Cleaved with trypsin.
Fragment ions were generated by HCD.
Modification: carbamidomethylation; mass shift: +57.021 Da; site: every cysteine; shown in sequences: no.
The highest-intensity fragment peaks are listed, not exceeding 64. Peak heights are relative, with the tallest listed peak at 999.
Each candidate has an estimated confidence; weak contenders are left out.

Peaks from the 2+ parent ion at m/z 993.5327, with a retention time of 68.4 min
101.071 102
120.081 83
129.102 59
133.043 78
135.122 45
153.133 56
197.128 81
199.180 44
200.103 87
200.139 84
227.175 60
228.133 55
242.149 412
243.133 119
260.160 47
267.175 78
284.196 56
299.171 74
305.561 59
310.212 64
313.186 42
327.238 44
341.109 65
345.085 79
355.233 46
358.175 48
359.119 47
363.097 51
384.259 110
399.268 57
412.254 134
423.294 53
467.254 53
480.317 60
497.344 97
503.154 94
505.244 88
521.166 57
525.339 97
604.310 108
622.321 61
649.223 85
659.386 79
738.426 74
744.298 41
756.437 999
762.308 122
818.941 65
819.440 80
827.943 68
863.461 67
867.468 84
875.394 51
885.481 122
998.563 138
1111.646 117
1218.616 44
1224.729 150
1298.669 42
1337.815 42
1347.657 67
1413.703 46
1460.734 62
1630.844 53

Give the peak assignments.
{"101.071": "Q immonium", "120.081": "F immonium", "133.043": "C(cam) immonium", "135.122": "y1-H2O", "153.133": "y1", "199.180": "internal IL-CO", "200.103": "internal AQ", "227.175": "internal IL", "242.149": "internal QI", "243.133": "internal LE", "313.186": "internal AQI", "345.085": "b3-H2O", "355.233": "internal QIL", "358.175": "internal PPY", "363.097": "b3", "399.268": "y3", "503.154": "b5-H2O", "505.244": "internal PPYF", "521.166": "b5", "604.310": "internal PPYFV", "649.223": "b6", "659.386": "y5", "744.298": "b7-H2O", "756.437": "y6", "762.308": "b7", "867.468": "y7-H2O", "875.394": "b8", "885.481": "y7", "998.563": "y8", "1111.646": "y9", "1224.729": "y10", "1337.815": "y11"}

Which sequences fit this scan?
- DSCSAQILILEPPYFVK[Label:13C(6)] [fairly confident, 90%]